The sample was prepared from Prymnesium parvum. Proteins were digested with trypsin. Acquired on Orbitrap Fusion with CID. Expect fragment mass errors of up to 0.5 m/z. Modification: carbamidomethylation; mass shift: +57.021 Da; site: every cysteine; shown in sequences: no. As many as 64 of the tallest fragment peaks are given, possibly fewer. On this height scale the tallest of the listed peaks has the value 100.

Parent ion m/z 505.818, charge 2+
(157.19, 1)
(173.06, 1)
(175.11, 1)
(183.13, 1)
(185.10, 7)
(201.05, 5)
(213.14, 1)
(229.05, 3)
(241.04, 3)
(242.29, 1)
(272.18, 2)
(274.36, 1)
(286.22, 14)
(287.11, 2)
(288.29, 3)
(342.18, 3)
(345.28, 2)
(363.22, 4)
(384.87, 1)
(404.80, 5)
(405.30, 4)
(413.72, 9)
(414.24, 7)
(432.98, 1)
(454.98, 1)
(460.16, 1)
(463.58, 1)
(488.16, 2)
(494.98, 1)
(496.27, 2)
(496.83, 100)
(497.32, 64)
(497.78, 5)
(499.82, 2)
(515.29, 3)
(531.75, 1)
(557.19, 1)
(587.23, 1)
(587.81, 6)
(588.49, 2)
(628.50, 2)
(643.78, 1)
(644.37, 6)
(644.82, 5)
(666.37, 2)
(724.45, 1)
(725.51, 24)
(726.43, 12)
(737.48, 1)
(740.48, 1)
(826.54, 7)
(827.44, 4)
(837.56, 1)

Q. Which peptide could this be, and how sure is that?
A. LATPLGLAVR [high, 99%]

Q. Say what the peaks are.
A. parent-H2O++ (496.83); y7 (725.51); b3 (286.22); y7 M+1 (726.43); y8++ (413.72); b2 (185.10); y8 (826.54); y8-H2O++ (404.80); y7++ (363.22); y8 M+1 (827.44); y5 (515.29); y6 (628.50)

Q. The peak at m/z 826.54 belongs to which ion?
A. m/z 826.54 is due to y8, that is, the last 8 residues (TPLGLAVR), charge 1+.